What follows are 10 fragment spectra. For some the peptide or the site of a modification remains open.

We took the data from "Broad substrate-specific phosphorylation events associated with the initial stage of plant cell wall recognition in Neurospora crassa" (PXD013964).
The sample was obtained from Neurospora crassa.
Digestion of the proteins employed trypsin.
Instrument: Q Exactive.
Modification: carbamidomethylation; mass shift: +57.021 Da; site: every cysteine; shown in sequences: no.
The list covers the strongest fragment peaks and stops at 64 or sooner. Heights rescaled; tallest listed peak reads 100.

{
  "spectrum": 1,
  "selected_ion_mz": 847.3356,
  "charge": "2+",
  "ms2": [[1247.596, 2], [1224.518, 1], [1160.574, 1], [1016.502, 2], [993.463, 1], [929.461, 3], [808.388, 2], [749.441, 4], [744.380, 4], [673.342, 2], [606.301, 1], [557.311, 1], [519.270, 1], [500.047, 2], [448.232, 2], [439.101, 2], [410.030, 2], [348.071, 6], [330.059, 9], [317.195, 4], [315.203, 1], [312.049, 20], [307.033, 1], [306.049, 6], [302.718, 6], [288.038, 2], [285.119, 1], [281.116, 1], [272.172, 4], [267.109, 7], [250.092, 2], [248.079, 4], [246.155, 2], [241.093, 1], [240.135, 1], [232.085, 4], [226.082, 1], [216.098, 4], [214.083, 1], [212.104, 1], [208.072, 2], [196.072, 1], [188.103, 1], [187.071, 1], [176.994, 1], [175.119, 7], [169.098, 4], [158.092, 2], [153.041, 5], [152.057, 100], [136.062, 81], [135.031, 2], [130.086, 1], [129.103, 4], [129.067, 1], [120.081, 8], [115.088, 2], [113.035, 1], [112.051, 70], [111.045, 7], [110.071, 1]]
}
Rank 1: NTSSGS(ph)SGQAM(ox)AAMAAR, long shot or NTSS(ph)GSSGQAM(ox)AAMAAR, long shot or NTS(ph)SGSSGQAM(ox)AAMAAR, long shot or NTSSGSS(ph)GQAM(ox)AAMAAR, long shot
Source protein: Inositol polyphosphate-related phosphatase domain-containing protein (NCU01047, Q1K8B9)
What each peak is under the best match: 175.119 y(1) | 216.098 b(2) | 317.195 y(3) | 744.380 y(8)-64 | 929.461 y(10)-64 | 808.388 y(8) | 246.155 y(2) | 448.232 y(4) | 673.342 y(7)-64 | 158.092 y(1)-17 | 188.103 a(2) | 519.270 y(5) | 285.119 b(3)-18 | 993.463 y(10)

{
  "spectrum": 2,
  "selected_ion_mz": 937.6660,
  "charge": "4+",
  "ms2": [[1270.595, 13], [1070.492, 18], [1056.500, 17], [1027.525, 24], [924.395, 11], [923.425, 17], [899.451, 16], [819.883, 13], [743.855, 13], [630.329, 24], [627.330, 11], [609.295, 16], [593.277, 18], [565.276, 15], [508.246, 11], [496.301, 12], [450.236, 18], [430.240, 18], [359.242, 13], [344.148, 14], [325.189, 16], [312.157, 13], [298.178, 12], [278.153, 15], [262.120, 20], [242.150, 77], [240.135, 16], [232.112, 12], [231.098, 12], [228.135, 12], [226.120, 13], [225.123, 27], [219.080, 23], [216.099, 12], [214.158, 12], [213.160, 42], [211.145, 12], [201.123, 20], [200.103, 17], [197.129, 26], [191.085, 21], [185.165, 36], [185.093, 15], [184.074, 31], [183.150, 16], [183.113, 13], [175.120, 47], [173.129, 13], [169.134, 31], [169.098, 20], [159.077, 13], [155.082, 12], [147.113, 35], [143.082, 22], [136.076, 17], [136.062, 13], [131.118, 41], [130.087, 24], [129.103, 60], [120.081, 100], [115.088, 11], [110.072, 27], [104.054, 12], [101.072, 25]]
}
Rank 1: SMFNLLCVSETAQS(ph)PVTGASTPM(ox)SQGASANMHALR, toss-up or SMFNLLCVS(ph)ETAQSPVTGASTPM(ox)SQGASANMHALR, long shot or SMFNLLCVSET(ph)AQSPVTGASTPM(ox)SQGASANMHALR, long shot or SMFNLLCVSETAQSPVT(ph)GASTPM(ox)SQGASANMHALR, long shot
What each peak is under the best match: 120.081 Imm-F | 175.120 y(1) | 110.072 Imm-H | 101.072 Imm-Q | 1027.525 y(10) | 219.080 b(2) | 191.085 a(2) | 450.236 y(8)(2+) | 593.277 b(5) | 899.451 y(8) | 359.242 y(3) | 743.855 y(14)(2+) | 298.178 internal-PVT | 216.099 internal-GAS | 496.301 y(4) | 104.054 Imm-M | 627.330 y(5)

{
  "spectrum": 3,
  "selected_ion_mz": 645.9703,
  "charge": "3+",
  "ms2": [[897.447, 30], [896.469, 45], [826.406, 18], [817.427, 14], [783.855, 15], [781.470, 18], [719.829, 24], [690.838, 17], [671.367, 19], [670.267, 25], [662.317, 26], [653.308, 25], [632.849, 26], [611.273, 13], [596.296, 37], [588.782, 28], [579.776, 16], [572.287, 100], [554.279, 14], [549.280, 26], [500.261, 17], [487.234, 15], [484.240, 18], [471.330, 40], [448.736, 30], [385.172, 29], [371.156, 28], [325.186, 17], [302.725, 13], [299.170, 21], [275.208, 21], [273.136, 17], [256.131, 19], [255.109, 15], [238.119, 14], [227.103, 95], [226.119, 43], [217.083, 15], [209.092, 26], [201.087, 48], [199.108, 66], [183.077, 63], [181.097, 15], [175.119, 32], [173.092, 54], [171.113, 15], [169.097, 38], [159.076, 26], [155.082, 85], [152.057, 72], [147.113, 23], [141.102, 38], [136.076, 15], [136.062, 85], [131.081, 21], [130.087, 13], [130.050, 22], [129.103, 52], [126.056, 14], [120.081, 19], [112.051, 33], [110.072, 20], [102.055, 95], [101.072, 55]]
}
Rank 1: EAEPEPASEVASTS(ph)PVKK, toss-up or EAEPEPASEVAS(ph)TSPVKK, long shot or EAEPEPASEVAST(ph)SPVKK, long shot
Source protein: CCHC-type domain-containing protein (NCU04617, V5IL18)
What each peak is under the best match: 102.055 a(1) | 183.077 b(2)-18 | 173.092 a(2) | 129.103 y(1)-18 | 201.087 b(2) | 471.330 y(4) | 897.447 y(8) | 385.172 internal-EPAS | 147.113 y(1) | 275.208 y(2) | 256.131 internal-PAS | 826.406 y(7) | 484.240 internal-PASEV | 690.838 y(13)(2+) | 554.279 y(10)-18(2+) | 238.119 internal-PAS-18 | 130.087 y(1)-17

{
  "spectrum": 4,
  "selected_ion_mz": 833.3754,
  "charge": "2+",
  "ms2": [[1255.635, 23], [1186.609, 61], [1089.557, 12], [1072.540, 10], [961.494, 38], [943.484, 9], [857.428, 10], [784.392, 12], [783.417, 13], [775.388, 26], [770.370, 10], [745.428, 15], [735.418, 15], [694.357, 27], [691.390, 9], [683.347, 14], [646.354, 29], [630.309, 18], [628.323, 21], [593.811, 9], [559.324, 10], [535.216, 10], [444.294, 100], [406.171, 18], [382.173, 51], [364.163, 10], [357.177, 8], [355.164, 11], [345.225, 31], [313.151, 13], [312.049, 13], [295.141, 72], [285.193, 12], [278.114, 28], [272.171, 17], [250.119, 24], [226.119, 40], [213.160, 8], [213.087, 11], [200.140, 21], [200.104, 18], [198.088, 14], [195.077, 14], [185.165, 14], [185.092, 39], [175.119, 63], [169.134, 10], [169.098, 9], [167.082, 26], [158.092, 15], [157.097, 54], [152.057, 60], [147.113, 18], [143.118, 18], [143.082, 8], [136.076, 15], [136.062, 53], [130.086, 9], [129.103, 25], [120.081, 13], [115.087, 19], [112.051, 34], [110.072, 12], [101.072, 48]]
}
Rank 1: SPQS(ph)PQESVSDVGLR, near certain
Formula: C65H109N20O29P
Monoisotopic mass: 1664.7407 Da
Error: -2.7 ppm
Share of listed intensity explained: 54%
Source protein: BAG domain-containing protein (NCU01220, Q1K829)
What each peak is: 444.294 y(4) | 295.141 b(3)-18 | 175.119 y(1) | 1186.609 y(11) | 157.097 a(2) | 382.173 b(4)-98 | 101.072 Imm-Q | 226.119 internal-PQ | 185.092 b(2) | 961.494 y(9) | 345.225 y(3) | 646.354 y(6) | 167.082 b(2)-18 | 1255.635 y(12)-98 | 628.323 y(12)-98(2+) | 745.428 y(7) | 158.092 y(1)-17 | 313.151 b(3) | 784.392 p-98(2+) | 1089.557 y(10) | 355.164 internal-PQE | 559.324 y(5) | 1072.540 y(10)-17 | 943.484 y(9)-18 | 593.811 y(11)(2+)

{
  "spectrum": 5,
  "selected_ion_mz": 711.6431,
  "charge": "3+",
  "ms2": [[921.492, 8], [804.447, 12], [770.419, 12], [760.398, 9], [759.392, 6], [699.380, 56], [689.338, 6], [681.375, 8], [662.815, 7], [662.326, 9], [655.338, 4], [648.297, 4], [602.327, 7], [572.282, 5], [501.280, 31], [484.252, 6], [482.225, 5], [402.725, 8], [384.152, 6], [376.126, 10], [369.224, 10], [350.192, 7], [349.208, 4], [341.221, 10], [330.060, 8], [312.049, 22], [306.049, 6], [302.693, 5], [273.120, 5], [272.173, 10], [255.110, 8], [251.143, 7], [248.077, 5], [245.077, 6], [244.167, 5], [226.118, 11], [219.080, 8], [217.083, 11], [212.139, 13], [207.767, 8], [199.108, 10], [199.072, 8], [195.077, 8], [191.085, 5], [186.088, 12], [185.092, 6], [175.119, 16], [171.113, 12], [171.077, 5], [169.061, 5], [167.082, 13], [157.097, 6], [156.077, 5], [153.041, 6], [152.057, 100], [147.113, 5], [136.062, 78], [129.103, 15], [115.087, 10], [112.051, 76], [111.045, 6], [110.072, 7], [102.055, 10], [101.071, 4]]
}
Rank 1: ANSEPS(ph)PPATDSEAPTPQTR, toss-up or ANSEPSPPATDS(ph)EAPTPQTR, long shot or ANSEPSPPAT(ph)DSEAPTPQTR, long shot
Source protein: Proteophosphoglycan 5 (NCU06223, Q7SBT2)
What each peak is under the best match: 699.380 y(6) | 501.280 y(4) | 175.119 y(1) | 770.419 y(7) | 186.088 b(2) | 102.055 Imm-E | 255.110 b(3)-18 | 681.375 y(6)-18 | 251.143 y(4)(2+) | 602.327 y(5) | 350.192 y(6)(2+) | 484.252 y(4)-17 | 384.152 b(4)-18 | 482.225 internal-PPATD | 273.120 b(3) | 169.061 b(2)-17 | 101.071 Imm-Q

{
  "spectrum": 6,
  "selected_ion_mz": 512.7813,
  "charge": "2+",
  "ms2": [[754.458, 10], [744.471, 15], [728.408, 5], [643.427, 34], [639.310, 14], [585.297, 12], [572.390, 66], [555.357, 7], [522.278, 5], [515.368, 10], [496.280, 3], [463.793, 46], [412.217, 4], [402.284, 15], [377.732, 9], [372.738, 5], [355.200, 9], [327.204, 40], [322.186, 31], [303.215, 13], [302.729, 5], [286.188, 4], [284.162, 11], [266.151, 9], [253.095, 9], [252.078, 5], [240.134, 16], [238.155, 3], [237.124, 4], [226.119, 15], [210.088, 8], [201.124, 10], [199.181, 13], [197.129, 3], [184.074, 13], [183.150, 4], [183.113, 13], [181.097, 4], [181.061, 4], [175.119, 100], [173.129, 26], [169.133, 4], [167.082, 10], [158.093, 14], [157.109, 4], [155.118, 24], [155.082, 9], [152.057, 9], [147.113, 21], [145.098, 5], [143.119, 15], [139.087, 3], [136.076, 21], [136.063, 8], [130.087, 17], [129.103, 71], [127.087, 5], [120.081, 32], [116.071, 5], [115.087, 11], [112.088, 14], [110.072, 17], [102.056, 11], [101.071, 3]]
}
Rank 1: S(ph)LTAGLVKR, near certain
Formula: C41H78N13O15P
Monoisotopic mass: 1023.5478 Da
Error: +0.2 ppm
Share of listed intensity explained: 40%
Source protein: Inositol polyphosphate-related phosphatase domain-containing protein (NCU01047, Q1K8B9)
What each peak is: 175.119 y(1) | 572.390 y(5) | 463.793 p-98(2+) | 643.427 y(6) | 744.471 y(7) | 402.284 y(3) | 112.088 Imm-R-17 | 158.093 y(1)-17 | 183.113 b(2)-98 | 303.215 y(2) | 284.162 b(3)-98 | 515.368 y(4) | 253.095 a(2) | 355.200 b(4)-98 | 372.738 y(7)(2+) | 412.217 b(5)-98 | 157.109 y(1)-18 | 286.188 y(2)-17

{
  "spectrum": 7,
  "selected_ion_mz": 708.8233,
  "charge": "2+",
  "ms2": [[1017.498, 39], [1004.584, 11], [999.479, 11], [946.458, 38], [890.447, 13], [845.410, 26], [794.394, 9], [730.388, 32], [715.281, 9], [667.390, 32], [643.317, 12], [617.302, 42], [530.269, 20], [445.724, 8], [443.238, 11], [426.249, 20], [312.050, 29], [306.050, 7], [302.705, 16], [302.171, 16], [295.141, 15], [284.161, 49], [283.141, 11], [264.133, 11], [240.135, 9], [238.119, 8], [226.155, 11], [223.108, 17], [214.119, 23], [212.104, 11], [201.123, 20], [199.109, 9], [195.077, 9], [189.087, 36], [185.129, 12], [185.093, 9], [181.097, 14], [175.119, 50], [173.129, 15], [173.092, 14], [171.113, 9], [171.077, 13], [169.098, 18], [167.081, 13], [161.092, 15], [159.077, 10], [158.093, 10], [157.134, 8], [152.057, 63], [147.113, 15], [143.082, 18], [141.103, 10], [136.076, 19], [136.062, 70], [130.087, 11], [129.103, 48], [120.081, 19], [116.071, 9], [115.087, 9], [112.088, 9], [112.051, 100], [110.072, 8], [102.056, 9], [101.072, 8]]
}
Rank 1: TSIATDLSSAQS(ph)R, very likely or TSIATDLSS(ph)AQSR, long shot
Formula: C53H94N17O26P
Monoisotopic mass: 1415.6294 Da
Error: +1.9 ppm
Share of listed intensity explained: 33%
Source protein: Integral membrane channel protein (NCU08283, Q7S8B0)
What each peak is under the best match: 175.119 y(1) | 284.161 b(3)-18 | 617.302 y(6)-98 | 1017.498 y(10)-98 | 946.458 y(9)-98 | 189.087 b(2) | 730.388 y(7)-98 | 845.410 y(8)-98 | 530.269 y(5)-98 | 302.171 b(3) | 161.092 a(2) | 171.077 b(2)-18 | 443.238 y(4)-98 | 158.093 y(1)-17 | 715.281 y(6) | 112.088 Imm-R-17 | 101.072 Imm-Q

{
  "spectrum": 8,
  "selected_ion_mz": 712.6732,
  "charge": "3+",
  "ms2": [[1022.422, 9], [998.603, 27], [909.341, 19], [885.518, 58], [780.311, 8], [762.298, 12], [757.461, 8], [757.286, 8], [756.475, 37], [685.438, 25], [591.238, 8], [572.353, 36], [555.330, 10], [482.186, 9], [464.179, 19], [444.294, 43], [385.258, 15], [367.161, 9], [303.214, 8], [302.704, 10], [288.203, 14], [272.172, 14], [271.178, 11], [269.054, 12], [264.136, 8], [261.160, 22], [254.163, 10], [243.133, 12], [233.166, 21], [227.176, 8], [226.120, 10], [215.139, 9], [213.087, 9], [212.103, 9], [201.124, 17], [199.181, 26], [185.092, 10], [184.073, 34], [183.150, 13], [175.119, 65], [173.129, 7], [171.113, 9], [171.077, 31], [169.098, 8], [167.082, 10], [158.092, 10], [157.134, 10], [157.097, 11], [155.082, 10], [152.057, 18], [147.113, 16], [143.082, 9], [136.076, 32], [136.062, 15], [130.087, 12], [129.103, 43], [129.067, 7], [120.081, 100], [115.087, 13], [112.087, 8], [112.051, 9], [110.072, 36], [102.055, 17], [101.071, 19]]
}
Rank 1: ST(ph)PGPDDQM(ox)IIEAIQGVLR, likely or S(ph)TPGPDDQM(ox)IIEAIQGVLR, long shot
Source protein: Chitin synthase A (NCU04350, Q7RX26)
What each peak is under the best match: 175.119 y(1) | 885.518 y(8) | 444.294 y(4) | 756.475 y(7) | 572.353 y(5) | 171.077 b(2)-98 | 998.603 y(9) | 685.438 y(6) | 101.071 Imm-Q | 102.055 Imm-E | 288.203 y(2) | 269.054 b(2) | 271.178 y(2)-17 | 555.330 y(5)-17 | 158.092 y(1)-17 | 367.161 internal-PGPD | 482.186 internal-PGPDD | 780.311 b(8)-98 | 112.087 Imm-R-17

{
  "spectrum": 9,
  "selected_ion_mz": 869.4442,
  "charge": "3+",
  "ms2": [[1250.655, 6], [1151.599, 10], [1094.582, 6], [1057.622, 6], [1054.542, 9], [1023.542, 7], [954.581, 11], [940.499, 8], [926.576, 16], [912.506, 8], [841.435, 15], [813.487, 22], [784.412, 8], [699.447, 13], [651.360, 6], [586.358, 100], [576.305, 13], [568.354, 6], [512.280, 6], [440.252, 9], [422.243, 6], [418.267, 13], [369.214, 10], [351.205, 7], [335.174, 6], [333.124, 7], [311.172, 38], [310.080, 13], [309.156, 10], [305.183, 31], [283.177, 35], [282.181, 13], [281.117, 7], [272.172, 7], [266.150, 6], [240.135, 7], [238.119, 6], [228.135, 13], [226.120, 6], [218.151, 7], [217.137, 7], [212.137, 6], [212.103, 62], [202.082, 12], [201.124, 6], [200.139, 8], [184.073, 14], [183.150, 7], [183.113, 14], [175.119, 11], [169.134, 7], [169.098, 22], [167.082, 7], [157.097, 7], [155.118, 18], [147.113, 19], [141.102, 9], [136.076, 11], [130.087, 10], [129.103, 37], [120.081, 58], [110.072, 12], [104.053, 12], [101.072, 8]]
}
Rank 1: AGT(ph)VPSRFPAGAGVNSMLNIPALSAK, very likely
Formula: C111H185N32O36PS
Monoisotopic mass: 2605.3088 Da
Error: +0.8 ppm
Share of listed intensity explained: 72%
Source protein: RNA binding protein Jsn1 (NCU06199, Q7SBC4)
What each peak is: 586.358 y(6) | 212.103 b(3)-98 | 120.081 Imm-F | 311.172 b(4)-98 | 129.103 y(1)-18 | 305.183 y(3) | 813.487 y(8) | 169.098 internal-PA | 147.113 y(1) | 926.576 y(9) | 184.073 internal-NS-18 | 310.080 b(3) | 576.305 b(13)-98(2+) | 282.181 internal-IPA | 699.447 y(7) | 418.267 y(4) | 228.135 internal-LN | 202.082 internal-NS | 104.053 Imm-M | 369.214 internal-PALS | 130.087 y(1)-17 | 1151.599 b(13)-98 | 141.102 internal-PA-28 | 440.252 internal-PALSA | 101.072 a(2) | 200.139 y(2)-18 | 1023.542 b(11)-98 | 218.151 y(2) | 333.124 internal-NSM | 157.097 internal-GV | 512.280 b(11)-98(2+) | 1094.582 b(12)-98 | 226.120 internal-PAG | 1057.622 y(10) | 568.354 y(6)-18 | 201.124 y(2)-17 | 1250.655 b(14)-98 | 651.360 b(7)-98

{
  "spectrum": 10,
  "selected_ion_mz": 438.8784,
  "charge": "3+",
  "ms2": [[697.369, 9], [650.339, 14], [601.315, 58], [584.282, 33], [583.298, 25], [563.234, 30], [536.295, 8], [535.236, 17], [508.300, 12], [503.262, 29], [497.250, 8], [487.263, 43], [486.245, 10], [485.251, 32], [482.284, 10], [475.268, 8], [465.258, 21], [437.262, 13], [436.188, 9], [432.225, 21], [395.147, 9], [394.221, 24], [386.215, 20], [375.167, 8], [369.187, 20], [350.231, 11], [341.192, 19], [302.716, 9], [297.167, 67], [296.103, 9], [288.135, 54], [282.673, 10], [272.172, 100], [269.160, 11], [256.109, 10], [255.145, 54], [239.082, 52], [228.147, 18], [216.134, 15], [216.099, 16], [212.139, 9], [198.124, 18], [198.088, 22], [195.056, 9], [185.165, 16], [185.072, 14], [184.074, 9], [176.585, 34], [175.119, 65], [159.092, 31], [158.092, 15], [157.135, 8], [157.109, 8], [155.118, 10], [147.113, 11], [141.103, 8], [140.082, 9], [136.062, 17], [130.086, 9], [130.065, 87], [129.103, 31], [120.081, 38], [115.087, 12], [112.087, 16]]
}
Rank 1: KSS(ph)FAINTNPR, likely or KS(ph)SFAINTNPR, long shot
Source protein: non-specific serine/threonine protein kinase (mus-59, Q7SCY3)
What each peak is under the best match: 272.172 y(2) | 175.119 y(1) | 255.145 y(2)-17 | 487.263 y(4) | 120.081 Imm-F | 584.282 y(5)-17 | 503.262 b(5)-98 | 583.298 y(5)-18 | 432.225 b(4)-98 | 386.215 y(3) | 369.187 y(3)-17 | 198.124 b(2)-18 | 112.087 Imm-R-17 | 216.134 b(2) | 158.092 y(1)-17 | 697.369 y(6)-17 | 157.109 y(1)-18